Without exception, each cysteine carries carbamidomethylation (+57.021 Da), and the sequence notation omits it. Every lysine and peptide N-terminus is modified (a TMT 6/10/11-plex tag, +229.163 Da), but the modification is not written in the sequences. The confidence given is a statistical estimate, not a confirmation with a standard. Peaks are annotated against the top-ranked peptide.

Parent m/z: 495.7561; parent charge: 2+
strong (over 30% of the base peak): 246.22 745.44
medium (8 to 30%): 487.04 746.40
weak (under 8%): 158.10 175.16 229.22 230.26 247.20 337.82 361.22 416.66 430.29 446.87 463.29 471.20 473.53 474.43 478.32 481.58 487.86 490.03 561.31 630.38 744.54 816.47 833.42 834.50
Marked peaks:
  175.16 y1 +R
  246.22 y2 +A
  361.22 y3 +D
  430.29 b2 +AE
  630.38 b4 +AE
  745.44 b5 +D
  816.47 b6 +A
  229.22 y2-NH3
  487.04 prec-H2O²⁺
  746.40 b5+i
Peptide candidates:
* AEAEDAR 99%
Modified residues: only the fixed ones | Formula: C37[13C]4H68N11[15N]O16 | Theoretical neutral mass: 989.4981 Da | Precursor mass error: -0.4 ppm | Share of listed intensity explained: 86% | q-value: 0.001 | Measured neutral mass: 989.498 Da | Residues whose order the peaks leave open: A1-E2, A3-E4

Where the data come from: Organism: Homo sapiens. Proteins were subjected to digestion with trypsin. Setup: Orbitrap Fusion Lumos, CID. Fragment masses are of low resolution, good to about 0.5 m/z.